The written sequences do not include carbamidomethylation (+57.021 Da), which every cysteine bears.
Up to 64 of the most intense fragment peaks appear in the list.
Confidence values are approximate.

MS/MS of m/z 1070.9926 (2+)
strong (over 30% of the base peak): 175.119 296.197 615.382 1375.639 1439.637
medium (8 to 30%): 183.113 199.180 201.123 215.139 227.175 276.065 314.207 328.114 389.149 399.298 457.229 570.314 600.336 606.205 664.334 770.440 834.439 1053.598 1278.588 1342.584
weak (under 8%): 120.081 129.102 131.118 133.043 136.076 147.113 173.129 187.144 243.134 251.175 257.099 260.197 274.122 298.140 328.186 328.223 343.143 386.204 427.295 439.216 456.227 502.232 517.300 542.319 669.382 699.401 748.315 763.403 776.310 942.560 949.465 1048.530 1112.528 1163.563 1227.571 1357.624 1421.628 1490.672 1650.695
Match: VTIICDPN(deam)DYDAVM(ox)QELK
Confidence in the match: 98%
Formula: C91H145N21O34S2 | Calculated monoisotopic mass: 2139.9704 Da | Error: +0.1 ppm | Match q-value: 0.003
Fragment ions: 296.197 [b3-H2O]; 1439.637 [y12]; 1375.639 [y12-CH4SO]; 314.207 [b3]; 201.123 [b2]; 389.149 [int. ICD]; 183.113 [b2-H2O]; 664.334 [y5]; 600.336 [y5-CH4SO]; 834.439 [y7]; 770.440 [y7-CH4SO]; 328.114 [int. DPN(deam)]; 1278.588 [y11-CH4SO]; 1342.584 [y11]; 399.298 [a4]; 606.205 [int. PN(deam)DYD]; 1421.628 [y12-H2O]; 1112.528 [y9]; 427.295 [b4]; 1163.563 [y10-CH4SO]; 129.102 [y1-H2O]; 1048.530 [y9-CH4SO]; 260.197 [y2]; 147.113 [y1]; 173.129 [a2]; 517.300 [y4]; 133.043 [imm. C(cam)]; 136.076 [imm. Y]; 949.465 [y8]; 699.401 [y6-CH4SO]; 328.223 [int. TII]; 763.403 [y6]; 502.232 [int. IICD]; 1650.695 [y14-CH4SO]; 1490.672 [y13-CH4SO]

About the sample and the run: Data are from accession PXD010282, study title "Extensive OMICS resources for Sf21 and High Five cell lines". Species in the dataset: Spodoptera frugiperda and Trichoplusia ni. The sample: strain: Sf21; material: cells; extract: tryptic peptides, high pH reversed-phase prefractionated; method: MaxQuant Andromeda peak list, HCD FTMS. The peptides come from proteins digested with trypsin. Fragments with a clear isotope pattern were recalculated as singly charged ions.